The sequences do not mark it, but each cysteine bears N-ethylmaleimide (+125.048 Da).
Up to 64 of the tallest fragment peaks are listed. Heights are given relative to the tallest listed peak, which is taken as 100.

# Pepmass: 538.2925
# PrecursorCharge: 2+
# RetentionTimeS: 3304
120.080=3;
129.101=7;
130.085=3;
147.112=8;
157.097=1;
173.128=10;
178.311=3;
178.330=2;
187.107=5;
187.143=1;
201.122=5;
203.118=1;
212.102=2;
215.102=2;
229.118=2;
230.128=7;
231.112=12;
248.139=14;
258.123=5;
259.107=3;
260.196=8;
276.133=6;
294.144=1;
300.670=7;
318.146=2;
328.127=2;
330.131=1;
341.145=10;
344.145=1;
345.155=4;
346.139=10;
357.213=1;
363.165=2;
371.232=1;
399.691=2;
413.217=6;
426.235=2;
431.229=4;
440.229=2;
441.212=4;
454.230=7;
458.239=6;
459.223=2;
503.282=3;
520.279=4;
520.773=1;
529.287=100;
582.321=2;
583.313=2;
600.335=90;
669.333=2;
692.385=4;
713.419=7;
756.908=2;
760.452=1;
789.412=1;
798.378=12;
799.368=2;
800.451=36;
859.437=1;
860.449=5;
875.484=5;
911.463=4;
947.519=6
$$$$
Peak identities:
m/z 147.112: y1 +K
m/z 260.196: y2 +I
m/z 503.282: y4 +NE
m/z 600.335: y5 +P
m/z 300.670: y5^2
m/z 713.419: y6 +L
m/z 357.213: y6^2
m/z 800.451: y7 +S
m/z 947.519: y8 +F
m/z 276.133: b2 +QF
m/z 363.165: b3 +S
m/z 129.101: y1-H2O
m/z 130.085: y1-NH3
m/z 371.232: y3-H2O
m/z 582.321: y5-H2O
m/z 583.313: y5-NH3
m/z 258.123: b2-H2O
m/z 259.107: b2-NH3
m/z 345.155: b3-H2O
m/z 346.139: b3-NH3
m/z 458.239: b4-H2O
m/z 459.223: b4-NH3
m/z 669.333: b6-H2O
m/z 798.378: b7-H2O
m/z 799.368: b7-NH3
m/z 911.463: b8-H2O
m/z 248.139: a2
m/z 529.287: precursor-H2O^2
m/z 173.128: SL-CO internal
m/z 201.122: SL internal
m/z 212.102: PN internal
m/z 341.145: PNE internal
m/z 454.230: LPNE internal
m/z 120.080: Imm-F
Candidate peptides:
1) QFSLPNEIK, 0.99
Modifications: none; Elemental formula: C49H78N12O15; Precursor mass error: -0.5 ppm; Cleavages seen: 7 of 8; Observed mass: 1074.570 Da; Residues the ladder does not order: N6-E7

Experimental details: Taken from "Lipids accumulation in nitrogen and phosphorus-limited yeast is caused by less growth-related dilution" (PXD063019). The study covers Yarrowia lipolytica and Rhodotorula toruloides. Sample conditions: strain: IFO0880; material: cells; method: label-free data-dependent acquisition, Orbitrap Fusion Lumos. The proteins underwent trypsin digestion. Dissociation method: HCD.